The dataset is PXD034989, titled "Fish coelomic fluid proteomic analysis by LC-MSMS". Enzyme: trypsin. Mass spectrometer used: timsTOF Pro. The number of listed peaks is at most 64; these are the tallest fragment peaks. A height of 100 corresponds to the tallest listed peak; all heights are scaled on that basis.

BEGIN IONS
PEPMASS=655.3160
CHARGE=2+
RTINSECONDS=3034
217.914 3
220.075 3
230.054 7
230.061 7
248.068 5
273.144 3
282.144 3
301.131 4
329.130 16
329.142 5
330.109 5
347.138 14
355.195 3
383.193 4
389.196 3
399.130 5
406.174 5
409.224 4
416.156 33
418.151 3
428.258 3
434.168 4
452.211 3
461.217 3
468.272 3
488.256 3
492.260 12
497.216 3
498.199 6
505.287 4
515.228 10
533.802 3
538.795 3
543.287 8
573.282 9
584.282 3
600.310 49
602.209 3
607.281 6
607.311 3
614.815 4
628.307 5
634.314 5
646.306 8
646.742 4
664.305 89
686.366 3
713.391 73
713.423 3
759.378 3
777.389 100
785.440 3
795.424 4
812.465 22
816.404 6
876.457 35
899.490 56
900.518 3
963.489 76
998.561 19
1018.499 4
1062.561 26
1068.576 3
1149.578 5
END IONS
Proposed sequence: C(cam)SVSVLGDIM(ox)GR
Certainty: moderate, 75%
Runners-up: C(cam)SVSVLGDLM(ox)GR - very low, 20%
Measured neutral mass: 1308.617 Da
Peak identities (top candidate): 492.260: y4, 607.281: y5, 664.305: y6, 777.389: y7, 389.196: y7²⁺, 876.457: y8, 963.489: y9, 1062.561: y10, 1149.578: y11, 248.068: b2, 347.138: b3, 434.168: b4, 428.258: y4-CH4SO, 543.287: y5-CH4SO, 600.310: y6-CH4SO, 713.391: y7-CH4SO, 759.378: y7-H2O, 899.490: y9-CH4SO, 998.561: y10-CH4SO, 230.061: b2-H2O, 329.130: b3-H2O, 416.156: b4-H2O, 515.228: b5-H2O, 628.307: b6-H2O, 220.075: a2, 406.174: a4, 646.306: precursor-H2O²⁺